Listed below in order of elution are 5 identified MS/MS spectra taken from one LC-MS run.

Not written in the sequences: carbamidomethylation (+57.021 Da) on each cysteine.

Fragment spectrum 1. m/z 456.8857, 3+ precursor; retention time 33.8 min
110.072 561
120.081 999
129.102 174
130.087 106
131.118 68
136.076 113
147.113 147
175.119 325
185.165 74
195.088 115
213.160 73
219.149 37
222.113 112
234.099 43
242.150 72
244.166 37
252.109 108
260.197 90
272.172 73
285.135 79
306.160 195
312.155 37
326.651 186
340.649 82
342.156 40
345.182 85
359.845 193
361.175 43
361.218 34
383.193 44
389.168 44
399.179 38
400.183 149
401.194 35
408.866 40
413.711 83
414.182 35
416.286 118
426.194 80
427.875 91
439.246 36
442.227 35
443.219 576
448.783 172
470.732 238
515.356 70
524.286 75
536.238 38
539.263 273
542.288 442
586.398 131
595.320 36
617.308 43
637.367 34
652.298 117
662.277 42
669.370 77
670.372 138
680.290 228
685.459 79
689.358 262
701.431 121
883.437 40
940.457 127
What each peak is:
110.072 Imm-H
120.081 Imm-F
175.119 y1
195.088 int HG
222.113 y3²⁺
252.109 int HGG
285.135 int FH
306.160 y2
340.649 b7²⁺
342.156 int GFH
345.182 y5²⁺
359.845 y9³⁺
389.168 int HGGH
399.179 int GFHG
408.866 y10³⁺
413.711 y6²⁺
414.182 b8²⁺
426.194 y3-NH3
427.875 y11³⁺
443.219 y3
470.732 y8²⁺
539.263 y9²⁺
542.288 y4
652.298 a7
662.277 b7-H2O
680.290 b7
689.358 y5
883.437 y7
940.457 y8
Proposed peptide: SGFHGGHFVHMR (firm)
Modifications: none; Calculated mass: 1367.6306 Da; Explained intensity: 67%; Bond coverage: 11 of 11; Protein match: Heterogeneous nuclear ribonucleoprotein H3 (HNRNPH3, P31942); Protein's organism: Homo sapiens; Order taken from the database: none

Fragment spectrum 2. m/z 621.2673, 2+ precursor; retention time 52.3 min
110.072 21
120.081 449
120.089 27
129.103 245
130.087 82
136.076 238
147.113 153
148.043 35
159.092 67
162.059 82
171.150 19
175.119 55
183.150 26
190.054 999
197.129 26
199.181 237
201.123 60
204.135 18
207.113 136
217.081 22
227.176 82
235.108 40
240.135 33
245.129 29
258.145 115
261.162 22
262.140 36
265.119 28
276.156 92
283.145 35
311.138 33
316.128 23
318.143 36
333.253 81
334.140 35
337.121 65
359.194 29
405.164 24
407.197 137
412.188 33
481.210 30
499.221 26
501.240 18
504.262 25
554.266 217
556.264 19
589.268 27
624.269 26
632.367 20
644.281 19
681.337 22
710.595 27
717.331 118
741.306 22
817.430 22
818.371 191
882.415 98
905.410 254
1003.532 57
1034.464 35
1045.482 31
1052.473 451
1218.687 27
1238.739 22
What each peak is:
120.081 Imm-F
129.103 y1-H2O
130.087 y1-NH3
136.076 Imm-Y
147.113 y1
162.059 a1
190.054 b1
207.113 int FS-CO
235.108 int FS
258.145 y2-H2O
265.119 int TY
276.156 y2
283.145 int YF-CO
311.138 int YF
337.121 b2
407.197 y3
412.188 int TYF
499.221 int FSTY
554.266 y4
589.268 precursor-CH4SO²⁺
624.269 b5-CH4SO
717.331 y5
818.371 y6
905.410 y7
1034.464 y8-H2O
1052.473 y8
Proposed peptide: [Acetyl]-M[Oxidation]FSTYFMEK (firm)
Modifications: acetylation on the N-terminus and oxidation on M1; Calculated mass: 1240.5144 Da; Explained intensity: 74%; Bond coverage: 8 of 8; Protein match: Uncharacterized protein KIAA0930 (KIAA0930, Q6ICG6); Protein's organism: Homo sapiens; Order taken from the database: none

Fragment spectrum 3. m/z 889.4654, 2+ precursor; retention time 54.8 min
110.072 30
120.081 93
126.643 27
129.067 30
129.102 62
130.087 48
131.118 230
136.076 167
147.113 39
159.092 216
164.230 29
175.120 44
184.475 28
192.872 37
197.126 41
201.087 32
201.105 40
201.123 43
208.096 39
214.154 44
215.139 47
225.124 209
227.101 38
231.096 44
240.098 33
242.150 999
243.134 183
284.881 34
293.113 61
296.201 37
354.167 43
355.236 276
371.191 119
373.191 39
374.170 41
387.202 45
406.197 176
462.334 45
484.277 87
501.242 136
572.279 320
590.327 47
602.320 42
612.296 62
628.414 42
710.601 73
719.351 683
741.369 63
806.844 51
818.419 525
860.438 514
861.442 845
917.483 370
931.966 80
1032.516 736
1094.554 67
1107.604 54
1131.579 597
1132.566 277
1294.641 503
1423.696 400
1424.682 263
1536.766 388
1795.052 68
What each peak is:
120.081 Imm-F
136.076 Imm-Y
214.154 a2
215.139 int LE-CO
225.124 b2-NH3
231.096 y2
242.150 b2
243.134 int LE
293.113 int EY
355.236 b3
371.191 int QLE
387.202 y3
406.197 int LEY
484.277 b4
501.242 y4
572.279 y5
719.351 y6
818.419 y7
861.442 b7
917.483 y8
1032.516 y9
1131.579 y10
1294.641 y11
1423.696 y12
1536.766 y13
Proposed peptide: LQLEYVDVVFANRPD (firm)
Modifications: none; Calculated mass: 1776.9046 Da; Explained intensity: 73%; Bond coverage: 12 of 14; Order taken from the database: L1-Q2, P14-D15

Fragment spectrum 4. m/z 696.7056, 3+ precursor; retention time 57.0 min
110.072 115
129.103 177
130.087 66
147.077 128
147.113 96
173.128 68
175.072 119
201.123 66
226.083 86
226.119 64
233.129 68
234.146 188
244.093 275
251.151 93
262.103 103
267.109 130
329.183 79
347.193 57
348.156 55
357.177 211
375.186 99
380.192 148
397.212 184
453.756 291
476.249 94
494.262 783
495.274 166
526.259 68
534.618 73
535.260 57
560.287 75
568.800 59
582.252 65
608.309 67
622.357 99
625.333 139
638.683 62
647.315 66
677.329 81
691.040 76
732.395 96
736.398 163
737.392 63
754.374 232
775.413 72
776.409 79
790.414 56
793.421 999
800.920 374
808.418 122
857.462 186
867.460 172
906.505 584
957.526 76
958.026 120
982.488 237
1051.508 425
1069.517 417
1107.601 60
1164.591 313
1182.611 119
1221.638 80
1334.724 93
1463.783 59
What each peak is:
110.072 Imm-H
129.103 y1-H2O
130.087 y1-NH3
147.077 a2
147.113 y1
173.128 int SI-CO
175.072 b2
201.123 int SI
234.146 y2
244.093 b3-H2O
251.151 int IH
262.103 b3
267.109 int HE
347.193 a4
348.156 int PYS
357.177 b4-H2O
375.186 b4
380.192 int IHE
397.212 y3
453.756 y8²⁺
476.249 y4-H2O
494.262 y4
526.259 b10-H2O²⁺
535.260 b10²⁺
622.357 y5
625.333 b6
638.683 y17³⁺
691.040 precursor-NH3³⁺
732.395 y13²⁺
736.398 y6
754.374 b7
775.413 y7-H2O
793.421 y7
800.920 y14²⁺
857.462 y15²⁺
867.460 b8
906.505 y8
957.526 y17²⁺
958.026 y17²⁺ 13C
982.488 b9
1051.508 b10-H2O
1069.517 b10
1164.591 b11-H2O
1182.611 b11
1221.638 y11
1334.724 y12
1463.783 y13
Proposed peptide: SSSIIHEIDSILGNKPYSK (firm)
Modifications: none; Calculated mass: 2087.0899 Da; Explained intensity: 87%; Bond coverage: 17 of 18; Protein match: Voltage-gated potassium channel subunit beta-2 (KCNAB2, Q13303); Protein's organism: Homo sapiens; Order taken from the database: none

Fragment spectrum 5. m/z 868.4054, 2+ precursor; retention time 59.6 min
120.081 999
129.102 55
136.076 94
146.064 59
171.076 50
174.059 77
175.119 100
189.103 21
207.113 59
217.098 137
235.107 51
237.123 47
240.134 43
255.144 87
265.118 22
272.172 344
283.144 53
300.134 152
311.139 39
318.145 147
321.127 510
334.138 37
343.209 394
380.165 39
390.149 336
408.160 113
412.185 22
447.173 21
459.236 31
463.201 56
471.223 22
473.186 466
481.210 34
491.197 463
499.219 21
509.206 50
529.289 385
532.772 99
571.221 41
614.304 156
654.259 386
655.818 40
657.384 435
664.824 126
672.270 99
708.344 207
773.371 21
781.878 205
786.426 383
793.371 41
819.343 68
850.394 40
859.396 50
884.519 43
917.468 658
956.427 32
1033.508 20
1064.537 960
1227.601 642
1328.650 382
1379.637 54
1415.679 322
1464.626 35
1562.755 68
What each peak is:
120.081 Imm-F
136.076 Imm-Y
146.064 a1
174.059 b1
175.119 y1
207.113 int FS-CO
217.098 int FS-H2O
235.107 int FS
237.123 int TY-CO
255.144 y2-NH3
265.118 int TY
272.172 y2
283.144 int YF-CO
311.139 int YF
321.127 b2
343.209 y3
380.165 a3
390.149 b3-H2O
408.160 b3
412.185 int TYF
459.236 y7²⁺
481.210 a4
491.197 b4-H2O
499.219 int FSTY
509.206 b4
529.289 y4
532.772 y8²⁺
571.221 int YFME
614.304 y9²⁺
654.259 b5-H2O
655.818 y10-H2O²⁺
657.384 y5
664.824 y10²⁺
672.270 b5
708.344 y11²⁺
773.371 y12-NH3²⁺
781.878 y12²⁺
786.426 y6
819.343 b6
859.396 precursor-H2O²⁺
917.468 y7
1064.537 y8
1227.601 y9
1328.650 y10
1415.679 y11
1464.626 b11
1562.755 y12
Proposed peptide: [Acetyl]-MFSTYFMEKWAPR (firm)
Modifications: acetylation on the N-terminus; Calculated mass: 1734.7898 Da; Explained intensity: 88%; Bond coverage: 12 of 12; Protein match: Uncharacterized protein KIAA0930 (KIAA0930, Q6ICG6); Protein's organism: Homo sapiens; Order taken from the database: none

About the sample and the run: Organism(s): Homo sapiens. The experiment used HCD for fragmentation.